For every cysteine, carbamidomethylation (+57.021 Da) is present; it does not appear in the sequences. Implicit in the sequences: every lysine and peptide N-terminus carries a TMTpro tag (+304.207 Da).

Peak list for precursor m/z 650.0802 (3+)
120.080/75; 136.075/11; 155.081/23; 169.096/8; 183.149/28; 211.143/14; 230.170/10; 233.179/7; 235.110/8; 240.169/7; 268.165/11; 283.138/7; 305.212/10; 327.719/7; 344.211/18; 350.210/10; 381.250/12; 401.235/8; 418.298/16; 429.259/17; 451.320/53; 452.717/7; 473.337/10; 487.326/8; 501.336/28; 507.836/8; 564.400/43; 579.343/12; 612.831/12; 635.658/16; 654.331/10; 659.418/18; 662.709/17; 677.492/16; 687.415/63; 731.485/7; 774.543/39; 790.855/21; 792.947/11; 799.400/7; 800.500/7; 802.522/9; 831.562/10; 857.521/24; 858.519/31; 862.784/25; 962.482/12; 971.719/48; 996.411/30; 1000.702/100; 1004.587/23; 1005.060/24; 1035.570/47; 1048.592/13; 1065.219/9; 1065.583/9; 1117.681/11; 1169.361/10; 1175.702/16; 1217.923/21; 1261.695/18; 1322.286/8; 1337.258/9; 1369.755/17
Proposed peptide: PVWLGFLGPIIK (very strong)
Modifications: only the fixed ones
Molecular formula: C85[13C]14H156N16[15N]4O19
Monoisotopic mass: 1947.2207 Da
Error: -1.0 ppm
Intensity explained: 36%
Cleavages seen: 10 of 11
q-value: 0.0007
Protein: Ceruloplasmin (CP, P00450)
Position in protein: 87-98
Taxon: Homo sapiens
Neutral mass: 1947.219 Da
Annotated peaks: 451.320 y1, 564.400 y2, 677.492 y3, 774.543 y4, 831.562 y5, 501.336 b2, 687.415 b3, 800.500 b4, 857.521 b5, 1004.587 b6, 1117.681 b7, 473.337 a2, 659.418 a3, 268.165 int LGP, 381.250 int LGPI, 120.080 imm F, 305.212 whole tag

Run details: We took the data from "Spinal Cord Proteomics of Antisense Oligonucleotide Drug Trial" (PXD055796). The sample comes from Homo sapiens. Recorded for this sample: run type: fraction series; material: spinal cord tissue; extract: high-pH reversed-phase peptide fraction; fraction: 86. Digestion of the proteins employed trypsin. Instrument: Orbitrap Astral (fragmentation by HCD).